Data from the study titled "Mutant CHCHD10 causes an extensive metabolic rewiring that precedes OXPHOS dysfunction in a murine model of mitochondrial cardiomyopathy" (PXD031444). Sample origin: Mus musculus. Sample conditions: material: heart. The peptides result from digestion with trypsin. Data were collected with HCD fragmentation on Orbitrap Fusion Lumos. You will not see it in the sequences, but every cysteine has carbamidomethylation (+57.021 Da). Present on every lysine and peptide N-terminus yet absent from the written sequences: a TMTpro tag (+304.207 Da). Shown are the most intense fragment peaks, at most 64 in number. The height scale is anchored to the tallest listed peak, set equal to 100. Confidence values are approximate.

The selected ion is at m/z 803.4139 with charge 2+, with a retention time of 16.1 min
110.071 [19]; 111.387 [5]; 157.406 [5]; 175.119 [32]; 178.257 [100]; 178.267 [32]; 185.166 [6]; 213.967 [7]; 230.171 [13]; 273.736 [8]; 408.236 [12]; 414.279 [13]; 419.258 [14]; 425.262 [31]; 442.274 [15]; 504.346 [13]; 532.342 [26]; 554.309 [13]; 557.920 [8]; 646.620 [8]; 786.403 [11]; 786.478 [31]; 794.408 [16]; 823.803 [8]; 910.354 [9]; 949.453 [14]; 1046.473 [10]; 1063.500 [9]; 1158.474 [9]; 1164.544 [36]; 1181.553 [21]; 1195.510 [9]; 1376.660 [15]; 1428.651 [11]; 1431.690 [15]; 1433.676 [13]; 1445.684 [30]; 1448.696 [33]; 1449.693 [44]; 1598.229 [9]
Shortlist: {"HTNYTMEHIR": "tentative, 50%", "HTNYTMEHLR": "tentative, 50%"}
The sequence fits with Ile and with Leu.
Identified fragments, assuming the first: 110.071 (H immonium); 175.119 (y1); 408.236 (y3-NH3); 414.279 (a1); 425.262 (y3); 442.274 (b1); 554.309 (y4); 786.403 (y6); 794.408 (prec-H2O++); 949.453 (y7); 1046.473 (y8-NH3); 1063.500 (y8); 1164.544 (y9); 1181.553 (b7); 1431.690 (b9)